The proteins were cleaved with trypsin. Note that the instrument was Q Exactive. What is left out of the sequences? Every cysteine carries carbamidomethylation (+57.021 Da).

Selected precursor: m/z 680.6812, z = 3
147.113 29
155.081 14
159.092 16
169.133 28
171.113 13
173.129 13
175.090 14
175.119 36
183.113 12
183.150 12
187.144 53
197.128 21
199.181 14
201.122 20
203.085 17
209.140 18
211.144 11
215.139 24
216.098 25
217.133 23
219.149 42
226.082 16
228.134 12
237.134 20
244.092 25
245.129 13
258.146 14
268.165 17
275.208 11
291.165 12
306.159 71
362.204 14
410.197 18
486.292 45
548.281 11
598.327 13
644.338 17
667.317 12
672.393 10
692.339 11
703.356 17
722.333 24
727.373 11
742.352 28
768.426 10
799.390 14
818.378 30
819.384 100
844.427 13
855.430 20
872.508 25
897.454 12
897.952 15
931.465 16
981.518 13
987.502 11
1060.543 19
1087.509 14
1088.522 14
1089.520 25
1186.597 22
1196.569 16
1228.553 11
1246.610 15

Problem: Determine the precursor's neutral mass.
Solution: From (m/z − 1.00728) × 3 we get 2039.022 Da.

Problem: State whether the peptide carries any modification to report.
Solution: No.

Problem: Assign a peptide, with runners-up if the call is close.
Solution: {"FVPVVDHWGYIEHVASGK": "99%"}

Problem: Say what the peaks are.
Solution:
y1: 147.113
y3: 291.165
y4: 362.204
y6: 598.327
y7: 727.373
y10: 1060.543
y11: 1246.610
y12^2+: 692.339
y14^2+: 799.390
y16^2+: 897.454
a2: 219.149
W immonium: 159.092
y16^2+ isotope: 897.952
Looks chimeric with: HVINYDLPSAIDEYVHR, 3+, precursor 681.01. Ions: y1 175.119, b2 237.134, y5 703.356, b6 742.352, y6 818.378, b7 855.430, y7 931.465